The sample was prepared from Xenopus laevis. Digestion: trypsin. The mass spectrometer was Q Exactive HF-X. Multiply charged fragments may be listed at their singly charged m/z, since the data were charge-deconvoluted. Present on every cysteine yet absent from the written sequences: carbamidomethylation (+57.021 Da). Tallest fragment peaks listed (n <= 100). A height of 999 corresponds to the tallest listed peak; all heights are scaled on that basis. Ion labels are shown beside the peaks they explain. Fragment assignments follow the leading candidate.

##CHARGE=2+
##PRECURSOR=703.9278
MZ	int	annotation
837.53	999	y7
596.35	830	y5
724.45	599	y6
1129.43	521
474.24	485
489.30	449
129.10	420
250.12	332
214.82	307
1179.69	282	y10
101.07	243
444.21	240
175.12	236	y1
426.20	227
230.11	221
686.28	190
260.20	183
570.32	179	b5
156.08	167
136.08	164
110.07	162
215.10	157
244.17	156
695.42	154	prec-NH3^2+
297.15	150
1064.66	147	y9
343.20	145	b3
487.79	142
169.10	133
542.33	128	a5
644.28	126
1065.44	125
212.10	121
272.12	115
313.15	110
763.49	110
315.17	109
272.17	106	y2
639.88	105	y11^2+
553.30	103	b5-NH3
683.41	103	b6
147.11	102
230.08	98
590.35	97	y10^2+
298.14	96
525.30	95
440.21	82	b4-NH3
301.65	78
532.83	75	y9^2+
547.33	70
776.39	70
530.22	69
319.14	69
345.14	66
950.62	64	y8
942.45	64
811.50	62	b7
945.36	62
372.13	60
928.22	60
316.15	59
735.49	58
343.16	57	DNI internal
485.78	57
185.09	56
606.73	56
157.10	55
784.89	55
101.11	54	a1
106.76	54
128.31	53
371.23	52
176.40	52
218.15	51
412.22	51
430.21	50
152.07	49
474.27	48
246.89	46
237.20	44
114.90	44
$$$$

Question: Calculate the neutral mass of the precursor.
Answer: In daltons, 1405.841, from (m/z − 1.00728) × 2.

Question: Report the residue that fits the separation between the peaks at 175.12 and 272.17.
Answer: Observed 97.05, residue mass 97.05, matched to proline (P).

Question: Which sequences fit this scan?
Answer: KVDNIIKPINPR (very strong)

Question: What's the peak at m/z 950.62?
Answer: Peak m/z 950.62 -> y8: the last 8 residues (IIKPINPR), charge 1+.